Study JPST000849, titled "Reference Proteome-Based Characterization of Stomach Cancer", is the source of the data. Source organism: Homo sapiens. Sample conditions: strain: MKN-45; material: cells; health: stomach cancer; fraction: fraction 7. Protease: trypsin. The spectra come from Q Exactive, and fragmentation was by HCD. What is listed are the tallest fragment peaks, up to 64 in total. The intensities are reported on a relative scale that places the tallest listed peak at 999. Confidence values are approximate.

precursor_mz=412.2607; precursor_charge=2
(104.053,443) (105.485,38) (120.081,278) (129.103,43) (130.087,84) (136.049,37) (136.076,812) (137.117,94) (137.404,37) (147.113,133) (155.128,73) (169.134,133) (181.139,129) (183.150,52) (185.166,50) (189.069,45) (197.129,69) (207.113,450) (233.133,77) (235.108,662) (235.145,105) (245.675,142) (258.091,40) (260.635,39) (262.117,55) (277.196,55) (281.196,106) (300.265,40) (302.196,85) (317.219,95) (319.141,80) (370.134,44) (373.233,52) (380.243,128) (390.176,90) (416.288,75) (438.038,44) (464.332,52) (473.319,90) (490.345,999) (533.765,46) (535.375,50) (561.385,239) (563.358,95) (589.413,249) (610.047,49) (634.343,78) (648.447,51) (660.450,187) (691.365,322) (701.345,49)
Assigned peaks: 181.139 (y1 +R(+6)) | 490.345 (y4 +PVL) | 245.675 (y4++) | 589.413 (y5 +V) | 660.450 (y6 +A) | 235.108 (b2 +YA) | 277.196 (y2-NH3) | 473.319 (y4-NH3) | 207.113 (a2) | 169.134 (int. VP-CO) | 197.129 (int. VP) | 136.076 (imm(Y))
Putative peptide: YAVPVLR(+6)
Posterior probability: 98%
Modifications: a heavy SILAC label on R7 | Elemental formula: C33[13C]6H64N10O9 | Precursor mass error: +1.1 ppm | Bonds covered: 4 of 6 | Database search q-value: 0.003 | Source protein: Protein disulfide-isomerase A5 (PDIA5, Q14554) | Position in protein: 364-370 | Taxon: Homo sapiens | Precursor neutral mass: 822.507 Da | Order not shown by the fragments: P4-L6